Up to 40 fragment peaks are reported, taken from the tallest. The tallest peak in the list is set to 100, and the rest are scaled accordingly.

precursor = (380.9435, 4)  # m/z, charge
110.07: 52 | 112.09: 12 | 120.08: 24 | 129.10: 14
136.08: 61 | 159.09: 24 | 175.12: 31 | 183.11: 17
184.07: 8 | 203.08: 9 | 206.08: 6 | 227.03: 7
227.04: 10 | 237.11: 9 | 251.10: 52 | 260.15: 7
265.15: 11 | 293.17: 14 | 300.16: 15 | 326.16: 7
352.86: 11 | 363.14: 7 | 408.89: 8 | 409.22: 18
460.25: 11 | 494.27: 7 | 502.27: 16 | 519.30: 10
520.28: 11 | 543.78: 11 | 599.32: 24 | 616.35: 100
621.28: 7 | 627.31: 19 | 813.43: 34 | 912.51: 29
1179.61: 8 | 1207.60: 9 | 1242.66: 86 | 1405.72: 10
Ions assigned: Imm-H (110.07), Imm-R-NH3 (112.09), Imm-F (120.08), Imm-Y (136.08), Imm-W (159.09), y1 (175.12), a2 (251.10), y4^2 (260.15), y5-NH3^2 (300.16), y8^3 (352.86), y4-NH3 (502.27), y4 (519.30), y8-NH3^2 (520.28), y5-NH3 (599.32), y5 (616.35), b4 (621.28), int. WRFH (627.31), y9 (1242.66), y10 (1405.72)
Suggested sequence: DYWRFHPSTRR
Confidence: secure, 99%
Formula: C69H97N23O17
Calculated mass: 1519.7433 Da
Matched intensity: 69%
Protein: Stromelysin-3 (MMP11, P24347)
Residues: 407-417
Protein's organism: Homo sapiens
Observed mass: 1519.745 Da
Order not fixed by the main ion series: F5-H6, S8-R10

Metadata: The sample was sourced from Homo sapiens. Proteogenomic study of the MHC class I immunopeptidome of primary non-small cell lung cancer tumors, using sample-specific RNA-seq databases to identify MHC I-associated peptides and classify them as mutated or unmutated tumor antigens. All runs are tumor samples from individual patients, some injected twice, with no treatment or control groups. Sample conditions: material: lung tumor tissue; clinical group: non-small cell lung carcinoma; extract: MHC class I immunoprecipitation (W6/32), eluted peptides. No protease step here; the peptides were measured undigested. Data acquired on orbitrap.